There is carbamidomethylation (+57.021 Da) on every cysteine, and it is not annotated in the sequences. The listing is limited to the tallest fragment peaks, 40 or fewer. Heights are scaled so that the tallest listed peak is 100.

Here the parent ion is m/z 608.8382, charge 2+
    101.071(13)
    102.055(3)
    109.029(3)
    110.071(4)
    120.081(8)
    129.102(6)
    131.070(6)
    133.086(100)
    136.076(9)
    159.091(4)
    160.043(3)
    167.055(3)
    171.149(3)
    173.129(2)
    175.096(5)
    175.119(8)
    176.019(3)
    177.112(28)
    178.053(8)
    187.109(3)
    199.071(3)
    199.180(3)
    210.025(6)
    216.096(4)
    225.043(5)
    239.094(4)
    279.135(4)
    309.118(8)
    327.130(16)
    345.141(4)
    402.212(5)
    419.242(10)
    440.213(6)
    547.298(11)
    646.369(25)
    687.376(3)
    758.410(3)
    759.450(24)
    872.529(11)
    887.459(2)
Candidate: ESQLLVQPFR
Estimated confidence: 99%
Molecular formula: C55H89N15O16
Error: +0.6 ppm
Explained intensity: 39%
Backbone bonds with an ion: 6 of 9
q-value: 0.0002
Peak identities: 101.071 [immonium Q]; 102.055 [a1]; 120.081 [immonium F]; 175.119 [y1]; 199.071 [b2-H2O]; 327.130 [b3-H2O]; 345.141 [b3]; 402.212 [y3-NH3]; 419.242 [y3]; 440.213 [b4-H2O]; 547.298 [y4]; 646.369 [y5]; 759.450 [y6]; 872.529 [y7]

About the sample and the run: Proteolysis was carried out with trypsin. Note that the instrument was Orbitrap Fusion. Charge deconvolution was applied to those fragments whose charge was readable.